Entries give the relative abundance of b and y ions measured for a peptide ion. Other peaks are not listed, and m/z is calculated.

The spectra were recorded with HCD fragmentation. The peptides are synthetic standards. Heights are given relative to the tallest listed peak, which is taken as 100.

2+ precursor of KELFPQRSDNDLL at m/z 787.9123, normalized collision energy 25
258.14 14 b2
371.23 14 b3
518.30 43 b4
665.82 86 b11++
722.36 100 b12++
1057.53 79 y9
1204.60 14 y10
1317.68 14 y11
1446.72 7 y12

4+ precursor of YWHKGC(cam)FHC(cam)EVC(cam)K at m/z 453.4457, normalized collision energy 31
136.08 100 imm. Y
147.11 15 y1
307.14 17 y2
348.15 5 y5++
350.15 5 b2
406.21 11 y3
416.68 4 b6++
442.19 4 y10+++
469.19 3 b10+++
487.21 4 b3
487.88 68 y11+++
490.21 2 y7++
535.25 8 y4
549.90 31 y12+++
558.75 2 b8++
570.23 1 y8++
598.74 24 y9++
615.30 3 b4
638.76 1 b9++
662.78 29 y10++
695.29 18 y5
703.28 6 b10++
731.31 9 y11++
752.82 2 b11++
832.36 2 b6
1196.46 1 y9

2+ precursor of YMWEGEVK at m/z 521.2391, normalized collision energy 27
147.11 2 y1
246.18 6 y2
295.11 14 b2
374.19 4 y6++
432.25 10 y4
439.71 2 y7++
481.19 2 b3
561.29 15 y5
610.23 1 b4
747.37 100 y6
878.41 21 y7

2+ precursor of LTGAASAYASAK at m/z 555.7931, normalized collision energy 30
147.11 2 y1
215.14 20 b2
218.15 2 y2
272.16 4 b3
305.18 4 y3
343.20 4 b4
376.22 3 y4
414.23 2 b5
499.25 4 y11++
539.28 6 y5
610.32 6 y6
697.35 20 y7
735.37 3 b8
768.39 23 y8
839.43 5 y9
893.44 100 b10
896.45 50 y10
964.47 1 b11
997.49 20 y11

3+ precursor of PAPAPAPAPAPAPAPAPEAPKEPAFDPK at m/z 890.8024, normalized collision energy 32
147.11 14 y1
169.10 60 b2
244.17 100 y2
266.15 26 b3
337.19 82 b4
359.19 5 y3
434.24 8 b5
505.28 45 b6
514.77 3 y9++
550.29 6 y10++
577.30 3 y5
602.33 5 b7
663.34 23 y12++
673.37 38 b8
674.35 26 y6
747.39 18 y14++
803.39 5 y7
831.43 14 y16++
841.46 31 b10
950.99 3 y19++
999.52 14 y20++
1009.55 26 b12
1028.54 22 y9
1035.04 3 y21++
1099.58 3 y10
1167.61 5 y24++
1177.64 15 b14
1214.12 3 b26++
1325.67 17 y12
1345.73 5 b16
1493.76 6 y14
1661.85 3 y16

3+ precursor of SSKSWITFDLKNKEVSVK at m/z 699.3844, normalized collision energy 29
147.11 40 y1
175.07 5 b2
246.18 10 y2
303.17 12 b3
333.21 8 y3
390.20 15 b4
432.28 7 y4
466.28 6 y8++
522.82 44 y9++
561.32 5 y5
576.28 7 b5
653.87 10 y11++
689.36 9 b6
704.40 28 y12++
760.94 27 y13++
790.41 7 b7
803.46 26 y7
832.94 5 b14++
853.98 34 y14++
897.49 100 y15++
925.99 6 b16++
931.56 12 y8
961.54 15 y16++
975.52 9 b17++
1044.64 5 y9
1052.50 11 b9
1159.67 5 y10
1306.74 6 y11
1407.78 6 y12

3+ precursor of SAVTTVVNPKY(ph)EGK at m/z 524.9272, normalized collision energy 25
147.11 1 y1
159.08 19 b2
204.13 3 y2
258.14 9 b3
359.19 3 b4
458.20 2 y7++
460.24 7 b5
507.74 7 y8++
557.27 10 y9++
607.79 36 y10++
658.32 100 y11++
707.85 60 y12++
743.37 3 y13++
801.35 6 y6
915.40 6 y7
1014.47 3 y8

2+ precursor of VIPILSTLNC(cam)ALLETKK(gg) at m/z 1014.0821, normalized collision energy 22
213.16 2 b2
261.16 5 y1
310.21 2 b3
389.25 2 y2
423.30 3 b4
490.30 5 y3
536.38 5 b5
619.34 8 y4
623.41 2 b6
732.43 5 y5
802.94 2 y13++
837.54 3 b8
908.01 100 y15++
1076.58 2 y8
1190.62 8 y9
1295.74 3 b12
1303.70 4 y10
1404.75 3 y11
1408.82 3 b13
1491.78 8 y12
1815.00 3 y15

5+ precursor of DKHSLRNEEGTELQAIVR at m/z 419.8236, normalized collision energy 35
175.12 70 y1
194.14 6 y3++
229.66 1 y4++
244.13 9 b2
274.19 60 y2
293.69 1 y5++
370.52 4 b9+++
381.19 5 b3
387.27 54 y3
389.52 7 b10+++
423.21 3 b11+++
426.23 2 b7++
458.31 100 y4
468.22 2 b4
490.75 12 b8++
555.27 14 b9++
581.30 2 b5
583.78 30 b10++
586.37 14 y5
634.30 28 b11++
698.83 34 b12++
755.37 2 b13++